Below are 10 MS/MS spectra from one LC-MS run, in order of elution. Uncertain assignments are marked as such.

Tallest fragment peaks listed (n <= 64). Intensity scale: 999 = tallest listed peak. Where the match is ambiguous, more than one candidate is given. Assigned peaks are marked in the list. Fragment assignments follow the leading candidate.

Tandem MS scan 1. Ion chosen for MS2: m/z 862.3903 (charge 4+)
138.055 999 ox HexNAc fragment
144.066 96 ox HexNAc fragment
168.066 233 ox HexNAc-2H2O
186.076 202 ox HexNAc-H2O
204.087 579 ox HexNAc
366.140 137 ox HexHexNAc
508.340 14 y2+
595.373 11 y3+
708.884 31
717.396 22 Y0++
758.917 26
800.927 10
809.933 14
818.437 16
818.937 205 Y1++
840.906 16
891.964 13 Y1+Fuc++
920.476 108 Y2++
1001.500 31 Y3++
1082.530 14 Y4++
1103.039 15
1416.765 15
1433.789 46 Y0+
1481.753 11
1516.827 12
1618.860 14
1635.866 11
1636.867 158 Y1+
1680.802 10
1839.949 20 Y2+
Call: (tmtpro)-EN(HexNAc6Hex4Fuc1)GSFSGK(tmtpro) (0.90)
Calculated mass: 3445.5262 Da
Error: +1.7 ppm
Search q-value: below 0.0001
Organism: Homo sapiens
Residues the ladder does not order: E1-F5, G7-K8

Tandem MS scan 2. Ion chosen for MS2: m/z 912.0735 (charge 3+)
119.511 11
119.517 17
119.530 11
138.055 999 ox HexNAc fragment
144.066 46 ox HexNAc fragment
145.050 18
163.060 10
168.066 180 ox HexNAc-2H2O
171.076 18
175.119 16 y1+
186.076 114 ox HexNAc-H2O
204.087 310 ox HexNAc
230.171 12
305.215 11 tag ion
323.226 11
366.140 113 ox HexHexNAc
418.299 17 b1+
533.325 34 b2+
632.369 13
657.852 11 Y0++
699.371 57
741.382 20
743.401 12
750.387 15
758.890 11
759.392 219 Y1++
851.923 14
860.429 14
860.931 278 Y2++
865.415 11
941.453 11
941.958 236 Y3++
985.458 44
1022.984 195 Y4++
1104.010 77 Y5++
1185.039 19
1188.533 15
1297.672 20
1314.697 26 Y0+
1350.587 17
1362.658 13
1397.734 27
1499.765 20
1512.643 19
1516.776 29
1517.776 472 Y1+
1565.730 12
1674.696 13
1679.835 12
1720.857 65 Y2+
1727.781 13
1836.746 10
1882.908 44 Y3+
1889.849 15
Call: (tmtpro)-LDGSTN(HexNAc3Hex5)FTR (0.90)
Calculated mass: 2733.1923 Da
Error: +2.3 ppm
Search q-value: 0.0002
Organism: Homo sapiens
Residues the ladder does not order: G3-T8

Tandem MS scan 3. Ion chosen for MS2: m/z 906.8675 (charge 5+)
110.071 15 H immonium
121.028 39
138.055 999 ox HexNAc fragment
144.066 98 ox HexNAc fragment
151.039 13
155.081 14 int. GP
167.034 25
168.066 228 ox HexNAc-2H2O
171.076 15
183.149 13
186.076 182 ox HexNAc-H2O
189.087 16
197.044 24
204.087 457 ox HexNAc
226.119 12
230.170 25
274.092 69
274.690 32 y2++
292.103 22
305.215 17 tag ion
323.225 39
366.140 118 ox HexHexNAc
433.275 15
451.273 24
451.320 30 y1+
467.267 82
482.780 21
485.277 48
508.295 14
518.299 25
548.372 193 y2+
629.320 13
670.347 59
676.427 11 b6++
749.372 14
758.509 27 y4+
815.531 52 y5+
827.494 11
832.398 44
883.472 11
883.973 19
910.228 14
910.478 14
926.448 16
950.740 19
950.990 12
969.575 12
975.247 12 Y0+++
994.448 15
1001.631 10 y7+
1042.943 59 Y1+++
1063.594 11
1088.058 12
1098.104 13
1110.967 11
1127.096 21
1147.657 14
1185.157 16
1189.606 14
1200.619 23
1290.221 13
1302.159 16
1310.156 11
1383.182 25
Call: (tmtpro)-K(tmtpro)LHINHNNLTESVGPLPK(tmtpro) with an N-glycan of about 1607 Da, composition not settled (0.90)

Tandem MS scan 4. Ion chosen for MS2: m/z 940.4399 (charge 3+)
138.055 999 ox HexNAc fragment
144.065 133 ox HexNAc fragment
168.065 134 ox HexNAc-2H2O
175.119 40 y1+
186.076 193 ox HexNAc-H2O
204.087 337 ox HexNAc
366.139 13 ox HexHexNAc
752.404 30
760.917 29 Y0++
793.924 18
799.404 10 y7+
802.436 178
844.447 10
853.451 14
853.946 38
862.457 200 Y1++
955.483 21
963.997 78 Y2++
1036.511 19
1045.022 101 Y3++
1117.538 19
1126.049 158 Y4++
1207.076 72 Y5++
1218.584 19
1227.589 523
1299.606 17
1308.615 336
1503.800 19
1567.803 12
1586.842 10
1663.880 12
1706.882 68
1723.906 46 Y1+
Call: (tmtpro)-RFN(HexNAc4Hex3)GSVSFFR (0.90)
Calculated mass: 2818.2980 Da
Error: -0.0 ppm
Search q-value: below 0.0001
Organism: Homo sapiens
Residues the ladder does not order: R1-N3, G4-F9

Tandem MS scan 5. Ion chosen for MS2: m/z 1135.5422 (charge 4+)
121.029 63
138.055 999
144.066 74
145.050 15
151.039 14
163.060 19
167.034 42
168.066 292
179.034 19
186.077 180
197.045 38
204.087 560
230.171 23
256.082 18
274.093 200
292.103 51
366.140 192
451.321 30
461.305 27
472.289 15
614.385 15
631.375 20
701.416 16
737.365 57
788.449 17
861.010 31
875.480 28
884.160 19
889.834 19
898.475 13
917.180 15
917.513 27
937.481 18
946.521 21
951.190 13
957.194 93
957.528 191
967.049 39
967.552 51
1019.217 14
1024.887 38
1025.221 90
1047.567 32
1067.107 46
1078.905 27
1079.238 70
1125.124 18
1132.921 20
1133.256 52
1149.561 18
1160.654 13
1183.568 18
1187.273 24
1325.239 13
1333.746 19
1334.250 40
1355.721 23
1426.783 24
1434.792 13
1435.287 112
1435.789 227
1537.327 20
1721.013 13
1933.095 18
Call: unknown

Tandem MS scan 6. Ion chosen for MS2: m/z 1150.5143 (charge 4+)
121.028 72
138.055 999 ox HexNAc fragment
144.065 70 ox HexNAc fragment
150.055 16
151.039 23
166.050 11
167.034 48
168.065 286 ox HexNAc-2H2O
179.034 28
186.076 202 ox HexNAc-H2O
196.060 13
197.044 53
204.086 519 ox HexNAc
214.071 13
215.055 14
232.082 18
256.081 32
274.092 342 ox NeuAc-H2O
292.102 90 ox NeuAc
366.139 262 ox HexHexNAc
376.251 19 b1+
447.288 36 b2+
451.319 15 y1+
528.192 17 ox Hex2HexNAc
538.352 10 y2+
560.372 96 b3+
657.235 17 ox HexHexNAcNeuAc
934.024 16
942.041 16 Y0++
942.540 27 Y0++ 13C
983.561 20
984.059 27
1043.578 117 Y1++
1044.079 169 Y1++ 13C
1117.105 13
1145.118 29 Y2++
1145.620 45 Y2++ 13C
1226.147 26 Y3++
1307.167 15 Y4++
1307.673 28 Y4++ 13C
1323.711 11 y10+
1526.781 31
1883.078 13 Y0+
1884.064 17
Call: (tmtpro)-AAIPSALDTNSSK(tmtpro) with an N-glycan of about 2716 Da, composition not settled (0.90)

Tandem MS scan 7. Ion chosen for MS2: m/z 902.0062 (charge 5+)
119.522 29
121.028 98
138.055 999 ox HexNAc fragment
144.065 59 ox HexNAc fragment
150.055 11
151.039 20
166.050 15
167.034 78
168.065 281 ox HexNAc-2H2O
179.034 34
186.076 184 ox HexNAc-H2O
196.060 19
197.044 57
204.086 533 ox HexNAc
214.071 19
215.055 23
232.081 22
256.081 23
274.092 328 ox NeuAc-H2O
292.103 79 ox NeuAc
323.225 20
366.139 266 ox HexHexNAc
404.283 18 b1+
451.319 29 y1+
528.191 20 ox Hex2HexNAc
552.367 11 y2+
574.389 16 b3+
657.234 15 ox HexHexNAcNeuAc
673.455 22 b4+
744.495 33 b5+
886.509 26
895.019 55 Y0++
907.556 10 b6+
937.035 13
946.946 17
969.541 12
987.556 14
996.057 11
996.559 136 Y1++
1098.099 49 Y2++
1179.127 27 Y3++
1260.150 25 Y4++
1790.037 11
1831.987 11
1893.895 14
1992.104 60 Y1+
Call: (tmtpro)-VGLVAYSNETK(tmtpro) with an N-glycan of about 2717 Da, composition not settled (0.90)

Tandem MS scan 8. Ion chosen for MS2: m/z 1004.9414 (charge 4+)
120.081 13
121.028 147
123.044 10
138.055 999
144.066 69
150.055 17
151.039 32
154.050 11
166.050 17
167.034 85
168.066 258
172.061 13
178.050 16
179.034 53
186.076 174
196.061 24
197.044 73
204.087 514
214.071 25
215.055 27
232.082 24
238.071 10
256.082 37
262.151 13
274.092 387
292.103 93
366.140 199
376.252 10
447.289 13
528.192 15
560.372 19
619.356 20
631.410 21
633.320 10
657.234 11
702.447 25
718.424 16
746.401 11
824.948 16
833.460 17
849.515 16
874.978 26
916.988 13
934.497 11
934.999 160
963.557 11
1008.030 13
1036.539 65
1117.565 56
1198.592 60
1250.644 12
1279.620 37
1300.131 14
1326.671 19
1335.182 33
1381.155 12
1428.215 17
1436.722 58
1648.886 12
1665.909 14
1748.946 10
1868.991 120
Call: no reliable match

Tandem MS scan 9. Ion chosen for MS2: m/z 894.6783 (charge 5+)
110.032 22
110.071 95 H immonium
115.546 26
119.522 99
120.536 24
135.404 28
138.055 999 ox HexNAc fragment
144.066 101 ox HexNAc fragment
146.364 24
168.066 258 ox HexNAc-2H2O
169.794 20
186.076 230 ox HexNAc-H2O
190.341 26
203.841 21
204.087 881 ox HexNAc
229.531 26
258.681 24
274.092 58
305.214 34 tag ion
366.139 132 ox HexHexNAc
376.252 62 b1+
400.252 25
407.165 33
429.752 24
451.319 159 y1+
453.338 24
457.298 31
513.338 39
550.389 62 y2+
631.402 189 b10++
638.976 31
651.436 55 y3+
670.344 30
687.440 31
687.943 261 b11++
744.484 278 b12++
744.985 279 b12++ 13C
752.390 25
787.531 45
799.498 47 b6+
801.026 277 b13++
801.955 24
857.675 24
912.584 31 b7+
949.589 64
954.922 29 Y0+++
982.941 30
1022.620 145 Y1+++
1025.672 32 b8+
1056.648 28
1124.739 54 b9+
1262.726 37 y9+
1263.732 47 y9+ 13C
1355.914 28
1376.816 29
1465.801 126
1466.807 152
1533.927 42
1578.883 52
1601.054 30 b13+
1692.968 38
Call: (tmtpro)-APLGGVILVHLIIPGLNETTVK(tmtpro) carrying about 1607 Da of N-glycan of unsettled composition (0.90)

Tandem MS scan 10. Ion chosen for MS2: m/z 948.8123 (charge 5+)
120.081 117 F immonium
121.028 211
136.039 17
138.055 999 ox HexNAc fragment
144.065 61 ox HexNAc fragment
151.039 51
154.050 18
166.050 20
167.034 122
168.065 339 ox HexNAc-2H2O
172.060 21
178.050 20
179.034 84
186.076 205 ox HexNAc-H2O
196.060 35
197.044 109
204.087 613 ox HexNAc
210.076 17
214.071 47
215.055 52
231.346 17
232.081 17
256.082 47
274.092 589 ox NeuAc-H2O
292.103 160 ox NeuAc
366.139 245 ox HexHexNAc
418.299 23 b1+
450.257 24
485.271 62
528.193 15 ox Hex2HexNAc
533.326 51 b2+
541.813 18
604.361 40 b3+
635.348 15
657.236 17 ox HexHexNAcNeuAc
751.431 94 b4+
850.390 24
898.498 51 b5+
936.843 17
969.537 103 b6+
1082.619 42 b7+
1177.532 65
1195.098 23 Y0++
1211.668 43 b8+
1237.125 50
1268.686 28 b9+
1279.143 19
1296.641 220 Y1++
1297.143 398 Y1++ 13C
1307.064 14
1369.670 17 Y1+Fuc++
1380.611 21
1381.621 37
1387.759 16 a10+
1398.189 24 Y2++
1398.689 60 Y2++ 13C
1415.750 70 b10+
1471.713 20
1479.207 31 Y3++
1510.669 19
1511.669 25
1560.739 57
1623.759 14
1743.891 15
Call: (tmtpro)-LDAFFALEGFPTEPN(HexNAc4Hex5Fuc1NeuAc2)SSSR (0.90)
Calculated mass: 4739.0226 Da
Error: +0.5 ppm
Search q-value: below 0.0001
Organism: Homo sapiens
Residues the ladder does not order: P11-R19

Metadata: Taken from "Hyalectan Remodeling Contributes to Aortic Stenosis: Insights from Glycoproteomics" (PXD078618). Sample species: Homo sapiens. Glycoproteomic profiling of human aortic valve leaflets to study extracellular matrix and proteoglycan (hyalectan) remodeling in calcific aortic valve disease. Control valves from transplant donors were compared with noncalcified and calcified regions of diseased valves, multiplexed by TMTpro labelling with a pooled reference channel. The protease here was trypsin. The fragmentation method was HCD, and the measurements were made on Orbitrap Ascend.